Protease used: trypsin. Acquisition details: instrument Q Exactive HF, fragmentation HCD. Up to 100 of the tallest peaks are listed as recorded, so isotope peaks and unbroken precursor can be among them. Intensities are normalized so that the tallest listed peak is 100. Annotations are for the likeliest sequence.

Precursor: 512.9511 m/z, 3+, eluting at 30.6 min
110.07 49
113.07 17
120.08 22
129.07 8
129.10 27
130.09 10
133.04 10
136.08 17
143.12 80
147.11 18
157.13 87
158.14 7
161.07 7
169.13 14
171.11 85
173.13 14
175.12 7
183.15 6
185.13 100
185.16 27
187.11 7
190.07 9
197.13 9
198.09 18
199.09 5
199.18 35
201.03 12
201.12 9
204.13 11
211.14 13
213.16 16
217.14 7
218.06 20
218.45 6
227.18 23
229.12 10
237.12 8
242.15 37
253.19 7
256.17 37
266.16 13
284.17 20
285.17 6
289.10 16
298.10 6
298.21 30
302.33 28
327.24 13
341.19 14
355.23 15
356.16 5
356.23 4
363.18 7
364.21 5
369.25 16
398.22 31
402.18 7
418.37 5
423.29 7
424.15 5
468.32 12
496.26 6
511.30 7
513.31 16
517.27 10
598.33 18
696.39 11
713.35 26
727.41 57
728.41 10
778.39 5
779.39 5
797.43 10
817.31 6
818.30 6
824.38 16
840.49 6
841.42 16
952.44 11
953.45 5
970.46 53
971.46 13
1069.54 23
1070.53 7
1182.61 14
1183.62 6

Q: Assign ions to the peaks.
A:
  110.07 immonium H
  129.10 y1-H2O
  130.09 y1-NH3
  143.12 a2
  147.11 y1
  171.11 b2
  187.11 y2-NH3
  204.13 y2
  242.15 b3
  256.17 int(AAL)
  298.21 int(ALL)
  327.24 a4
  341.19 y3
  355.23 b4
  369.25 int(AALL)
  398.22 y4
  468.32 b5
  511.30 y5
  598.33 y6
  713.35 y7
  824.38 y8-NH3
  841.42 y8
  952.44 y9-H2O
  953.45 y9-H2O M+1
  970.46 y9
  971.46 y9 M+1
  1182.61 y11
  1183.62 y11 M+1

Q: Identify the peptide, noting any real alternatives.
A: VAALLVEQDSIGHGK
Assignment confidence: 99%
Runners-up: none close

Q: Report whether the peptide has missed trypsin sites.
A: Missed sites: 0.